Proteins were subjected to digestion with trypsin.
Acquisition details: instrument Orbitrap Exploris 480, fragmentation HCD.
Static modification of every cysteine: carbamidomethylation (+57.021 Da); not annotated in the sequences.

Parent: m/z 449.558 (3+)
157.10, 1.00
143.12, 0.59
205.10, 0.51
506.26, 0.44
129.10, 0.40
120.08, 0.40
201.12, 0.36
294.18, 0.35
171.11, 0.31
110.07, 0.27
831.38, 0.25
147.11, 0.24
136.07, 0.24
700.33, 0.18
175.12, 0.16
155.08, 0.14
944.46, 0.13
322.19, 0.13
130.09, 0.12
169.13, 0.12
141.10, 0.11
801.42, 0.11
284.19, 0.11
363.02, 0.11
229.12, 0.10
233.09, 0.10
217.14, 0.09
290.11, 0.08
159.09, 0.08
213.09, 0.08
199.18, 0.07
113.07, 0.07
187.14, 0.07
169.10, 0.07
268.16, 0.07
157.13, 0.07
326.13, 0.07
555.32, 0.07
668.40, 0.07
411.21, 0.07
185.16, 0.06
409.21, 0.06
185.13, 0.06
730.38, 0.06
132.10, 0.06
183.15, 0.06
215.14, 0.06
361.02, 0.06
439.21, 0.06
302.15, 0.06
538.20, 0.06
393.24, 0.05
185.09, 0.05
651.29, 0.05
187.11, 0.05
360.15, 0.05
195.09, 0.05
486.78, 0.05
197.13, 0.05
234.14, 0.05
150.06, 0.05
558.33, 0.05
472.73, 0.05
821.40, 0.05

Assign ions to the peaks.
147.11	y1
294.18	y2
506.26	y4
700.33	y6
831.38	y7
944.46	y8
472.73	y8^2
233.09	b2
290.11	b3
129.10	y1-H2O
130.09	y1-NH3
205.10	a2
284.19	int GIL
302.15	int MGI
326.13	int MGH
360.15	int PDF
439.21	int LMGH
110.07	imm. H
120.08	imm. F

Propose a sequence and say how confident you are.
TMGILMGHPDFK (confident)

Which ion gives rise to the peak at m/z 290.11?
It is b3 at m/z 290.11: the first 3 residues (TMG), charge 1+.

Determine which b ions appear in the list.
b2 and b3.

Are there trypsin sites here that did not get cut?
None present.

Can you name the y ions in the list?
y1, y2, y4, y6, y7 and y8.